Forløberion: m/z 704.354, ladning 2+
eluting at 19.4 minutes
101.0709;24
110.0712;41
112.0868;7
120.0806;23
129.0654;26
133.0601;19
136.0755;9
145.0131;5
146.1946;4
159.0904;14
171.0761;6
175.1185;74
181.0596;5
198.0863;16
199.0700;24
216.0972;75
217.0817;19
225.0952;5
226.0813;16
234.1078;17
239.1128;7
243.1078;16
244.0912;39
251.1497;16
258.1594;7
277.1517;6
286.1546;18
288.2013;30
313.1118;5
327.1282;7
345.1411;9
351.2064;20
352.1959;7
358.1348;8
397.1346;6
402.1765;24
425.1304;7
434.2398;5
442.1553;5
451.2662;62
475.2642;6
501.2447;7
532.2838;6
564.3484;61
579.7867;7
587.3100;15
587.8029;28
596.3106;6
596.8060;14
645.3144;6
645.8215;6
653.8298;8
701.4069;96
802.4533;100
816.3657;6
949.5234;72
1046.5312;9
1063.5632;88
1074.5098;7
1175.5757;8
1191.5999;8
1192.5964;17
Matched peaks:
y1: 175.1185
y2: 288.2013
y3: 451.2662
y4: 564.3484
y5: 701.4069
y5^2: 351.2064
y6: 802.4533
y7: 949.5234
y7^2: 475.2642
y8: 1063.5632
y8^2: 532.2838
y9: 1192.5964
y9^2: 596.8060
y10^2: 653.8298
b2: 216.0972
b3: 345.1411
y3-NH3: 434.2398
y8-NH3: 1046.5312
y9-NH3: 1175.5757
y9-H2O^2: 587.8029
y10-NH3^2: 645.3144
b2-H2O: 198.0863
b2-NH3: 199.0700
b3-H2O: 327.1282
b4-NH3: 442.1553
int TH: 239.1128
int NQ[Deamidated]: 244.0912
int HL: 251.1497
int LY: 277.1517
int THL: 352.1959
int NQ[Deamidated]N: 358.1348
imm. H: 110.0712
imm. R-NH3: 112.0868
imm. F: 120.0806
imm. Y: 136.0755
y10-NH3^2 13C: 645.8215
Peptide: TNQ[Deamidated]NFTHLYLR
Reliability: 99%
Modifications: deamidation on Q3
Formula: C63H94N18O19
Explained intensity: 77%
Bond coverage: 10 of 10
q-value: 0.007
Stretches of unproven order: none

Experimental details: The origin of the sample is Mus musculus. Enzymatic digestion was performed using trypsin. Spectra were acquired by HCD fragmentation; the instrument was Q Exactive HF.